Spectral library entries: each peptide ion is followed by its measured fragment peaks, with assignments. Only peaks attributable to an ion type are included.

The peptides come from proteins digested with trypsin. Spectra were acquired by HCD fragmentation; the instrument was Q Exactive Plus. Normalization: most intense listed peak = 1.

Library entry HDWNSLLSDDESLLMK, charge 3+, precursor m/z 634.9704
102.055 (0.353) E immonium
110.071 (0.723) H immonium
129.102 (0.916) y_1-H2O
130.087 (0.295) y_1-NH3
147.112 (0.761) y_1
159.092 (0.227) W immonium
253.093 (0.262) b_2
278.152 (0.236) y_2
391.237 (0.282) y_3
553.217 (0.342) b_4
591.353 (0.196) y_5
622.238 (0.700) b_5-H2O
640.248 (0.983) b_5
725.335 (0.203) a_6
735.317 (0.535) b_6-H2O
753.324 (0.684) b_6
835.418 (0.194) y_7
950.445 (0.281) y_8
953.451 (0.586) b_8
1037.478 (1.000) y_9
1150.557 (0.287) y_10
Match confidence: 99%